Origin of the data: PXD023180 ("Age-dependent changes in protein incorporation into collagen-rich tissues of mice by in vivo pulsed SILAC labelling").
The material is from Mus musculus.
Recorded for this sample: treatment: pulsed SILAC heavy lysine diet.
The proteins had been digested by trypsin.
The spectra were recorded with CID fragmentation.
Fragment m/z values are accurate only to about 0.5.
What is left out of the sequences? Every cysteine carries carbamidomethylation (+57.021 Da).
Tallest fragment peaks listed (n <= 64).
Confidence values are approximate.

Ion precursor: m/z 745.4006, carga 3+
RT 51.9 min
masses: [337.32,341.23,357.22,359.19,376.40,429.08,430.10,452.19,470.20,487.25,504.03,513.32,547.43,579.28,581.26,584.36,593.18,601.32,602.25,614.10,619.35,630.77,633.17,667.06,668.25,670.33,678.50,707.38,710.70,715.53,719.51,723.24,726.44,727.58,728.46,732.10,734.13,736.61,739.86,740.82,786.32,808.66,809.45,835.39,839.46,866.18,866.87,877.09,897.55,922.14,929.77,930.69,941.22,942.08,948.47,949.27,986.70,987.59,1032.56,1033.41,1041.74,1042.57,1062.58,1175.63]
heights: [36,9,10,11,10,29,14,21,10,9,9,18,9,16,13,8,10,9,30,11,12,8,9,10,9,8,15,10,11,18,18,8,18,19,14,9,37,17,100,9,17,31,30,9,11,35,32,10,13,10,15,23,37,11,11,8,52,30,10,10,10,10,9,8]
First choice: QK(+6)LQDMEEALQQAK(+6)EDLAK(+6) 0.99
Modified residues: a heavy SILAC label on K2, a heavy SILAC label on K14 and a heavy SILAC label on K19 | Calculated monoisotopic mass: 2233.1758 Da | Precursor mass error: +1.8 ppm | Matched intensity: 36% | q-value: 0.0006 | Measured neutral mass: 2233.180 Da | Stretches of unproven order: Q1-K2, M6-E7, A9-Q12, L17-A18
What each peak is: y17^2+ (986.70) | y13-H2O^2+ (734.13) | y3 (337.32) | y15^2+ (866.18) | y14^2+ (808.66) | b5-NH3 (602.25) | y4 (452.19) | y6 (715.53) | y7 (786.32) | y12^2+ (678.50) | y5 (581.26) | y8-NH3 (897.55) | b5 (619.35) | y11^2+ (614.10) | b3-NH3 (359.19) | b18^2+ (1041.74) | b3 (376.40) | b4-NH3 (487.25) | b5-H2O (601.32)